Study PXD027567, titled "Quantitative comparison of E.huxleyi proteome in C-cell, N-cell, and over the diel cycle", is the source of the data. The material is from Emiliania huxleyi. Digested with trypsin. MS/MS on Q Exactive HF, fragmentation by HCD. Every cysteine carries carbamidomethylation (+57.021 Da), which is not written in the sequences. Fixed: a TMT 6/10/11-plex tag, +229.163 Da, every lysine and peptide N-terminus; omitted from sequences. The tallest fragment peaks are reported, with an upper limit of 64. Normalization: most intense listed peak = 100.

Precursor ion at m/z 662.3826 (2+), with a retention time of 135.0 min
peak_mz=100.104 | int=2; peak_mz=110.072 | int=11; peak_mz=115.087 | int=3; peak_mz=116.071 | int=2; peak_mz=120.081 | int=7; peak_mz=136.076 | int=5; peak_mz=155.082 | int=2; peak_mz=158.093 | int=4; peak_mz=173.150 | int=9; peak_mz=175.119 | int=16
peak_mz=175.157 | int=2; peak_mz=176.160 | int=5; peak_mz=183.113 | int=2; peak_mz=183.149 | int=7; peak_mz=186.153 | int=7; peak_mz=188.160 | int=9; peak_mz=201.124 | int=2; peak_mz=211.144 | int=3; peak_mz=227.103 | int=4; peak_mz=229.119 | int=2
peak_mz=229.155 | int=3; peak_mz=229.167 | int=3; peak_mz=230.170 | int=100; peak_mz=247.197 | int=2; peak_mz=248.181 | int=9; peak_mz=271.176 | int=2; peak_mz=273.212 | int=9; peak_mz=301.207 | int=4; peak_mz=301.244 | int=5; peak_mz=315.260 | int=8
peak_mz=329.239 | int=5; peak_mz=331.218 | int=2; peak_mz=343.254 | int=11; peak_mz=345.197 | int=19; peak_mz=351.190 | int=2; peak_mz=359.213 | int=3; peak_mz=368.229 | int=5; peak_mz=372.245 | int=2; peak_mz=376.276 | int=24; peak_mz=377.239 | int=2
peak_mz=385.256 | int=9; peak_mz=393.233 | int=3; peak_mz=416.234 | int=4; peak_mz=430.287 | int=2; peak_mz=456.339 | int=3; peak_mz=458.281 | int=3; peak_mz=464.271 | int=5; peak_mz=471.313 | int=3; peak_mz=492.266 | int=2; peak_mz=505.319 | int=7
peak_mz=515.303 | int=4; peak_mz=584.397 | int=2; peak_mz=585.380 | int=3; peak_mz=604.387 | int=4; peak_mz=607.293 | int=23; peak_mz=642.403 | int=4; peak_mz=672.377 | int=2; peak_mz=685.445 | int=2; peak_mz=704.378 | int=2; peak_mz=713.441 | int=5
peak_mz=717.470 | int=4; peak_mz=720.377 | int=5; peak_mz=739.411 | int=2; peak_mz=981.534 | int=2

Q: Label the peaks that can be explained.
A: 230.170 = cleaved tag, 376.276 = y1, 607.293 = b3, 345.197 = b1, 505.319 = y2, 120.081 = imm F, 464.271 = a2, 720.377 = b4, 604.387 = y3, 717.470 = y4, 492.266 = b2

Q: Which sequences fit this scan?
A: DFDIVEK
Conf.: 0.99

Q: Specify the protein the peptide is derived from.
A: Uncharacterized protein (EHUX00137_LOCUS27535, A0A7S3WMI9), residues 386 to 392; it is shared, with other genes numbering 2.

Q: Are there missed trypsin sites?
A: It has none.